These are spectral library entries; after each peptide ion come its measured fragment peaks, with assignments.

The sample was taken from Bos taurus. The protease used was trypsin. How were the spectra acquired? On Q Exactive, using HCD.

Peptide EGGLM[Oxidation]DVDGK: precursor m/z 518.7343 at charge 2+
- productMz:922.458 relInt:104
- productMz:836.413 relInt:59
- productMz:835.429 relInt:91
- productMz:834.382 relInt:54
- productMz:821.382 relInt:407
- productMz:806.407 relInt:306
- productMz:757.384 relInt:396
- productMz:734.377 relInt:62
- productMz:708.298 relInt:450
- productMz:690.288 relInt:53
- productMz:680.295 relInt:85 assignment:y6
- productMz:674.350 relInt:108
- productMz:644.300 relInt:286
- productMz:636.301 relInt:81
- productMz:621.291 relInt:51
- productMz:579.256 relInt:389
- productMz:562.256 relInt:79
- productMz:561.262 relInt:324
- productMz:537.232 relInt:119
- productMz:533.255 relInt:70 assignment:y5
- productMz:515.257 relInt:183
- productMz:509.254 relInt:55
- productMz:501.255 relInt:89
- productMz:500.272 relInt:77
- productMz:451.199 relInt:91
- productMz:436.183 relInt:51
- productMz:415.035 relInt:83
- productMz:411.194 relInt:79
- productMz:373.170 relInt:74
- productMz:363.096 relInt:69
- productMz:345.175 relInt:80
- productMz:345.087 relInt:83
- productMz:344.976 relInt:54
- productMz:339.166 relInt:55 assignment:b4-H2O
- productMz:319.160 relInt:85 assignment:y3
- productMz:311.172 relInt:57
- productMz:299.062 relInt:239
- productMz:290.145 relInt:80
- productMz:288.119 relInt:54
- productMz:281.051 relInt:96
- productMz:274.103 relInt:198
- productMz:272.172 relInt:56
- productMz:260.198 relInt:82
- productMz:246.181 relInt:207
- productMz:243.134 relInt:139
- productMz:232.141 relInt:96
- productMz:231.098 relInt:105
- productMz:217.106 relInt:148
- productMz:217.081 relInt:58
- productMz:215.138 relInt:131
- productMz:215.103 relInt:457
- productMz:204.133 relInt:101 assignment:y2
- productMz:203.103 relInt:201
- productMz:201.123 relInt:75
- productMz:187.108 relInt:1000 assignment:y2-NH3
- productMz:187.071 relInt:72 assignment:b2
- productMz:175.119 relInt:198
- productMz:173.128 relInt:52
- productMz:169.097 relInt:60
- productMz:159.077 relInt:123 assignment:a2
- productMz:149.045 relInt:65
- productMz:147.113 relInt:185 assignment:y1
- productMz:142.086 relInt:53
- productMz:141.066 relInt:99
Confidence in the match: 0.99

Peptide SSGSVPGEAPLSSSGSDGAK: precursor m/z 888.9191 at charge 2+
- productMz:1661.825 relInt:28
- productMz:1364.625 relInt:37
- productMz:1359.641 relInt:1000 assignment:y15
- productMz:1341.648 relInt:67 assignment:y15-H2O
- productMz:1262.597 relInt:67 assignment:y14
- productMz:1206.567 relInt:32
- productMz:1086.475 relInt:37
- productMz:1085.488 relInt:87
- productMz:1077.539 relInt:77
- productMz:1076.518 relInt:182 assignment:y12
- productMz:1062.463 relInt:30
- productMz:1005.487 relInt:416 assignment:y11
- productMz:872.444 relInt:40
- productMz:839.906 relInt:533
- productMz:795.354 relInt:63 assignment:y9
- productMz:772.346 relInt:31 assignment:b9
- productMz:754.345 relInt:47 assignment:b9-H2O
- productMz:753.879 relInt:36
- productMz:743.345 relInt:36
- productMz:731.336 relInt:27
- productMz:729.862 relInt:52 assignment:y16^2+
- productMz:718.849 relInt:28
- productMz:708.320 relInt:57 assignment:y8
- productMz:683.304 relInt:46 assignment:b8-H2O
- productMz:680.323 relInt:708 assignment:y15^2+
- productMz:673.301 relInt:29
- productMz:671.321 relInt:31 assignment:y15-H2O^2+
- productMz:494.208 relInt:25
- productMz:419.193 relInt:29
- productMz:418.195 relInt:95 assignment:b5
- productMz:400.183 relInt:316 assignment:b5-H2O
- productMz:391.206 relInt:36
- productMz:390.198 relInt:159 assignment:y4
- productMz:382.169 relInt:170
- productMz:373.186 relInt:31
- productMz:372.191 relInt:106 assignment:y4-H2O
- productMz:364.166 relInt:29
- productMz:359.026 relInt:30
- productMz:355.161 relInt:200 assignment:int PGEA
- productMz:355.072 relInt:34
- productMz:319.125 relInt:140 assignment:b4
- productMz:315.203 relInt:75
- productMz:304.002 relInt:39
- productMz:303.970 relInt:41
- productMz:301.115 relInt:291 assignment:b4-H2O
- productMz:286.143 relInt:23
- productMz:284.126 relInt:94 assignment:int PGE
- productMz:283.105 relInt:38
- productMz:275.172 relInt:36 assignment:y3
- productMz:256.129 relInt:35
- productMz:253.708 relInt:24
- productMz:226.120 relInt:31
- productMz:217.388 relInt:85
- productMz:217.362 relInt:137
- productMz:214.082 relInt:67 assignment:b3-H2O
- productMz:155.081 relInt:42 assignment:int PG
- productMz:151.076 relInt:25
- productMz:151.064 relInt:38
- productMz:147.113 relInt:50 assignment:y1
Confidence in the match: 0.99

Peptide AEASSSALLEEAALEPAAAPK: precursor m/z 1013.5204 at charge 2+
- productMz:1611.744 relInt:461
- productMz:1580.863 relInt:87 assignment:y16
- productMz:1498.656 relInt:823
- productMz:1494.808 relInt:107
- productMz:1493.831 relInt:87 assignment:y15
- productMz:1481.658 relInt:139
- productMz:1480.656 relInt:132
- productMz:1422.792 relInt:235 assignment:y14
- productMz:1369.615 relInt:504
- productMz:1309.706 relInt:402 assignment:y13
- productMz:1254.590 relInt:438
- productMz:1196.620 relInt:537 assignment:y12
- productMz:1184.618 relInt:104
- productMz:1168.568 relInt:185
- productMz:1167.549 relInt:353
- productMz:1147.546 relInt:107
- productMz:1068.484 relInt:1000
- productMz:1067.575 relInt:341 assignment:y11
- productMz:969.415 relInt:631
- productMz:959.470 relInt:112 assignment:b10
- productMz:940.465 relInt:140
- productMz:938.535 relInt:313 assignment:y10
- productMz:867.494 relInt:355 assignment:y9
- productMz:859.400 relInt:90
- productMz:840.376 relInt:307
- productMz:830.427 relInt:103 assignment:b9
- productMz:827.375 relInt:104
- productMz:796.462 relInt:256 assignment:y8
- productMz:725.345 relInt:337
- productMz:717.341 relInt:154 assignment:b8
- productMz:699.330 relInt:102 assignment:b8-H2O
- productMz:683.370 relInt:316 assignment:y7
- productMz:681.318 relInt:118
- productMz:659.287 relInt:104
- productMz:657.347 relInt:113
- productMz:604.256 relInt:86 assignment:b7
- productMz:583.308 relInt:117
- productMz:562.283 relInt:179
- productMz:554.330 relInt:764 assignment:y6
- productMz:544.263 relInt:245
- productMz:528.303 relInt:160
- productMz:526.251 relInt:118
- productMz:500.308 relInt:172
- productMz:448.240 relInt:157
- productMz:429.238 relInt:93
- productMz:415.219 relInt:999
- productMz:387.223 relInt:626
- productMz:386.238 relInt:84 assignment:y4
- productMz:361.209 relInt:87
- productMz:328.185 relInt:91
- productMz:316.151 relInt:839
- productMz:315.204 relInt:206 assignment:y3
- productMz:311.172 relInt:89 assignment:int PAAA
- productMz:303.995 relInt:150
- productMz:302.134 relInt:345
- productMz:298.141 relInt:207 assignment:int EPA
- productMz:272.123 relInt:83 assignment:b3
- productMz:262.139 relInt:159
- productMz:244.166 relInt:263 assignment:y2
- productMz:216.250 relInt:494
- productMz:204.087 relInt:83
- productMz:201.123 relInt:94
- productMz:187.108 relInt:146
- productMz:147.113 relInt:101 assignment:y1
Confidence in the match: 0.99